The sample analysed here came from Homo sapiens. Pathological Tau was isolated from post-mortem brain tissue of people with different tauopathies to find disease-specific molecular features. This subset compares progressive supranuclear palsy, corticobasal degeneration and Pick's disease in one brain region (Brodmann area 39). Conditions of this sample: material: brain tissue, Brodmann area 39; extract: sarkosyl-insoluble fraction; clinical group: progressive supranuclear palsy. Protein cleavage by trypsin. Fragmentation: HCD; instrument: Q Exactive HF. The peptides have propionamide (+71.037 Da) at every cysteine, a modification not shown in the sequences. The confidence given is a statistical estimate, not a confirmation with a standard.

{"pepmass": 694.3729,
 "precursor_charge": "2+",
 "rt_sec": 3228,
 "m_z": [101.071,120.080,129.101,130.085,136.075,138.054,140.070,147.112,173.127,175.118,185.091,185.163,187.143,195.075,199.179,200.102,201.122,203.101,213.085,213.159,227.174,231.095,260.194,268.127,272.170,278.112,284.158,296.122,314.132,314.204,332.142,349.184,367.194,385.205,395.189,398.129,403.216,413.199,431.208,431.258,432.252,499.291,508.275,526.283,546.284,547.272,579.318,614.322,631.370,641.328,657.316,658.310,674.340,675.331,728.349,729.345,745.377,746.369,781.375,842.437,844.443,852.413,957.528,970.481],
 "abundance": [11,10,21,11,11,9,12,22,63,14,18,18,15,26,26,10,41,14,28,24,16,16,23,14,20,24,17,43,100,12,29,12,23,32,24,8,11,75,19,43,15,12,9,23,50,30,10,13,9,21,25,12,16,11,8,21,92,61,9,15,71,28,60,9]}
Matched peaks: 175.118 [y1+], 844.443 [y7+], 957.528 [y8+], 431.208 [b4+], 413.199 [b4-H2O+], 526.283 [b5-H2O+], 403.216 [a4+], 120.080 [immonium F]
Best hit: EITSLKEHFGAR - fairly confident, 85%
Monoisotopic mass: 1386.7256 Da
Mass error: +4.1 ppm
Explained intensity: 18%
Backbone bonds with an ion: 3 of 11
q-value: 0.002
Species: Homo sapiens
Measured neutral mass: 1386.731 Da
Order taken from the database: E1-S4, K6-A11